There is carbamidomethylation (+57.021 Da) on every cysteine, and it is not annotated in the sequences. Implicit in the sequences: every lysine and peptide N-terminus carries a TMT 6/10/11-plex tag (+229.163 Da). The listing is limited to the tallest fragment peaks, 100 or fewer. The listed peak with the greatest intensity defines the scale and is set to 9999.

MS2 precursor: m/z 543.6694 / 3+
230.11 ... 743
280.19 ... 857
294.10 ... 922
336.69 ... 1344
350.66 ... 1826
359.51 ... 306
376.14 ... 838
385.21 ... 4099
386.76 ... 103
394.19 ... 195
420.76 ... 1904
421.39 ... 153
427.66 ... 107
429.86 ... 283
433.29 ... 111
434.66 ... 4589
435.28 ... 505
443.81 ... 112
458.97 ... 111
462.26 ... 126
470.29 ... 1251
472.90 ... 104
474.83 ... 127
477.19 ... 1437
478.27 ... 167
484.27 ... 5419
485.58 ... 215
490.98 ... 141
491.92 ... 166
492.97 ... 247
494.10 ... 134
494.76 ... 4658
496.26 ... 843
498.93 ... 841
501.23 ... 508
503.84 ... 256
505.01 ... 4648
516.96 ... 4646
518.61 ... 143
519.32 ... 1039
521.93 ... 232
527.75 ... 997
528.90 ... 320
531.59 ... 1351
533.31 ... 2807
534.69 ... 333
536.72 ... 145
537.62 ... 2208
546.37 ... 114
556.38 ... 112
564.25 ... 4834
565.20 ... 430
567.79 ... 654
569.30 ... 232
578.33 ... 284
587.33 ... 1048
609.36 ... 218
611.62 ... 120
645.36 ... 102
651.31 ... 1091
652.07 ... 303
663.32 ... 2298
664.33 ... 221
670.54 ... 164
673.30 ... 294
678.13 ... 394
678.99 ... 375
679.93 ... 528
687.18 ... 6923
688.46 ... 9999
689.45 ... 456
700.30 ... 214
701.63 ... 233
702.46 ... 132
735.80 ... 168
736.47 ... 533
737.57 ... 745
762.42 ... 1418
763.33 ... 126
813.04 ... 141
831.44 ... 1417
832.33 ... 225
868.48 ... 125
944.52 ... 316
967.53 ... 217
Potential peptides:
1) KIS[Phospho]VVSTK | 99%
Formula: C62[13C]12H133N13[15N]3O21P; Precursor mass error: -1.1 ppm; Cleavages seen: 7 of 7; Residues whose order the peaks leave open: none
Assignments: 294.10 (b1++) | 350.66 (b2++) | 376.14 (y1) | 385.21 (b3-H3PO4++) | 434.66 (b4-H3PO4++ or b3++) | 477.19 (y2) | 478.27 (y2 isotope) | 484.27 (b5-H3PO4++ or b4++) | 521.93 (y7++) | 527.75 (b6-H3PO4++) | 533.31 (b5++) | 537.62 (p-H2O+++) | 564.25 (y3) | 565.20 (y3 isotope) | 567.79 (b6-H2O++) | 578.33 (b7-H3PO4++) | 587.33 (b1) | 663.32 (y4) | 664.33 (y4 isotope) | 700.30 (b2) | 762.42 (y5) | 763.33 (y5 isotope) | 831.44 (y6-H3PO4) | 832.33 (y6-H3PO4 isotope) | 868.48 (b4-H3PO4) | 944.52 (y7-H3PO4) | 967.53 (b5-H3PO4)

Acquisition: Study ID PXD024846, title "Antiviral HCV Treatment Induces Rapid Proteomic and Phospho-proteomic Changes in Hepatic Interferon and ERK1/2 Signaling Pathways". Sample: Homo sapiens. Sample details: material: liver biopsy; clinical group: chronic hepatitis C virus infection; treatment: before and after direct-acting antiviral therapy mixed in TMT plex. Instrument = Orbitrap Fusion. Low-resolution MS/MS; allow 0.5 m/z on fragment masses.